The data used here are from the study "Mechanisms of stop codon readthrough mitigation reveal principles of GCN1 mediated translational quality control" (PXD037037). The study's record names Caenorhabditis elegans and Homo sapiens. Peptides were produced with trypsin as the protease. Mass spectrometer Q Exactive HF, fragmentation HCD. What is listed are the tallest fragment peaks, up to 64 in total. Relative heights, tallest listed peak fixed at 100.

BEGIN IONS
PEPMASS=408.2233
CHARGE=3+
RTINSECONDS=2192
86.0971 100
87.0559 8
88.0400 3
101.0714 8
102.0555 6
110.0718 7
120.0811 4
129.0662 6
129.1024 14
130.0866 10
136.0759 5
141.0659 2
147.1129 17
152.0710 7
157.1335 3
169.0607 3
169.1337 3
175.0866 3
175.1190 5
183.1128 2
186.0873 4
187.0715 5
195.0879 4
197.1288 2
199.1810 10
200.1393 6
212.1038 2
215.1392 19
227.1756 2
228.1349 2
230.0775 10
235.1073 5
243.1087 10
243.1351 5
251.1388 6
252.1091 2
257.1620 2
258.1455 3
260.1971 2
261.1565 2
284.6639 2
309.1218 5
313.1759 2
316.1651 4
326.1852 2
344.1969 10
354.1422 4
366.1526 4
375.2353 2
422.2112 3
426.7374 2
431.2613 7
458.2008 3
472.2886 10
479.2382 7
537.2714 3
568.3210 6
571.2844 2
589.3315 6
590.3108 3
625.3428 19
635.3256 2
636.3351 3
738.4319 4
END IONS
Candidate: IEGANIGHGNIK [0.99]
Molecular formula: C52H87N17O17; Monoisotopic mass: 1221.6466 Da; Error: +1.2 ppm; Matched intensity: 66%; Cleavages seen: 8 of 11; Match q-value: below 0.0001; Protein's organism: Caenorhabditis elegans; Measured neutral mass: 1221.648 Da
Peak labels:
86.0971	imm(L/I)
87.0559	imm(N)
101.0714	internal-GA-CO
102.0555	imm(E)
110.0718	imm(H)
129.0662	internal-GA
129.1024	y1-H2O
130.0866	y1-NH3
147.1129	y1
169.0607	internal-EG-H2O
186.0873	internal-AN
187.0715	internal-EG
195.0879	internal-GH
200.1393	internal-NI-CO
215.1392	a2
228.1349	internal-NI
243.1087	internal-GAN
243.1351	b2
252.1091	internal-GHG
260.1971	y2
284.6639	y5 2+
313.1759	y6 2+
366.1526	internal-GHGN
426.7374	y8 2+
431.2613	y4
568.3210	y5
625.3428	y6
738.4319	y7